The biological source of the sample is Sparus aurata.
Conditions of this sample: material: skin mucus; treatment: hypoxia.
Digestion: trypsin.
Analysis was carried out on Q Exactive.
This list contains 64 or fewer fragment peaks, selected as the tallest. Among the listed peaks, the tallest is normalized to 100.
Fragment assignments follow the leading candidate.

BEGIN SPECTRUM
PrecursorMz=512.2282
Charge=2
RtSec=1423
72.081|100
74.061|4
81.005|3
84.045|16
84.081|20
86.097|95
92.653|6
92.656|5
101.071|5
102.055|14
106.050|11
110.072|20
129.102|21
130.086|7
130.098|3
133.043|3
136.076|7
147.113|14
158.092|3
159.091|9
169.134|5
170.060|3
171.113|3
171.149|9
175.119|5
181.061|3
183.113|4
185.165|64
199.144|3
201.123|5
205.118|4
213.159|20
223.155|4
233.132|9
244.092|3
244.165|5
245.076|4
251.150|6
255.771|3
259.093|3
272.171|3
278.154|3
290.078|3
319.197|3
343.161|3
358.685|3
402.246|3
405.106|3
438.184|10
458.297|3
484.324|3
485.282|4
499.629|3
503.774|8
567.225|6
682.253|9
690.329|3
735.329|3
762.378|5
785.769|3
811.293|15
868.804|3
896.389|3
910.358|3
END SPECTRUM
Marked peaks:
* 147.113 = y1 +K
* 278.154 = y2 +M
* 438.184 = y3 +C[Carbamidomethyl]
* 567.225 = y4 +E
* 682.253 = y5 +D
* 811.293 = y6 +E
* 910.358 = y7 +V
* 213.159 = b2 +LV
* 129.102 = y1-H2O
* 130.086 = y1-NH3
* 185.165 = a2
* 245.076 = int(ED)
* 290.078 = int(EC[Carbamidomethyl])
* 405.106 = int(DEC[Carbamidomethyl])
* 72.081 = immonium V
* 84.045 = immonium E-H2O
* 84.081 = immonium K-NH3
* 86.097 = immonium L/I
* 102.055 = immonium E
* 133.043 = immonium C(cam)
Sequence: LVEDEC[Carbamidomethyl]MK
Probability correct: 99%
PTMs: carbamidomethylation on C6
Molecular formula: C41H70N10O16S2
Calculated monoisotopic mass: 1022.4413 Da
Share of listed intensity explained: 67%
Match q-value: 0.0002
From protein: Thioredoxin domain-containing protein 17 (TXNDC17, A0A671TLT8)
Residues: 105-112
Species: Sparus aurata